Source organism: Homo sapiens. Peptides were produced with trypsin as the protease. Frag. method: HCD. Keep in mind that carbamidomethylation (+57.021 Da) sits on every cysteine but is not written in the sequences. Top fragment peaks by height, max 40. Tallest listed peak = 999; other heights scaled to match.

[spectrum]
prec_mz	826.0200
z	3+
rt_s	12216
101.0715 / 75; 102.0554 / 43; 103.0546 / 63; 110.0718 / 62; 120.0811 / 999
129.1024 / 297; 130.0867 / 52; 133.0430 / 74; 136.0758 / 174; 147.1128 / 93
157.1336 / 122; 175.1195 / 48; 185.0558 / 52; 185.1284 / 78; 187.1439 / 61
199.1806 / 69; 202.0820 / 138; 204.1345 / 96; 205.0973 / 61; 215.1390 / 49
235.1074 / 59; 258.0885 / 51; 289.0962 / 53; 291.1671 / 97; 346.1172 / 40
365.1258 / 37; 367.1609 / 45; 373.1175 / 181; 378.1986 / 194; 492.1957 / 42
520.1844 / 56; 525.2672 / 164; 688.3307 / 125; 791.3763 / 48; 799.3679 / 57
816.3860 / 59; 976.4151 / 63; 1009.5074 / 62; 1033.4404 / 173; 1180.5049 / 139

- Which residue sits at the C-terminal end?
  Lysine, symbol K.

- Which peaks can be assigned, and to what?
  101.0715 [immonium Q]; 120.0811 [immonium F]; 129.1024 [y1-H2O]; 130.0867 [y1-NH3]; 133.0430 [immonium C(cam)]; 136.0758 [immonium Y]; 147.1128 [y1]; 185.0558 [b2-NH3]; 202.0820 [b2]; 204.1345 [y2]; 205.0973 [int. FG]; 235.1074 [int. FS]; 258.0885 [int. PC]; 289.0962 [int. CQ]; 291.1671 [y3]; 346.1172 [int. GCQ]; 365.1258 [int. FGC]; 373.1175 [int. PCD]; 378.1986 [y4]; 520.1844 [int. PCDF]; 525.2672 [y5]; 688.3307 [y6]; 799.3679 [y7-NH3]; 816.3860 [y7]; 976.4151 [y8]; 1033.4404 [y9]; 1180.5049 [y10]

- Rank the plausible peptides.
  NSNPCDFSAFGVFGCQYFSSGK
Confidence in the match: very strong
Close rivals: -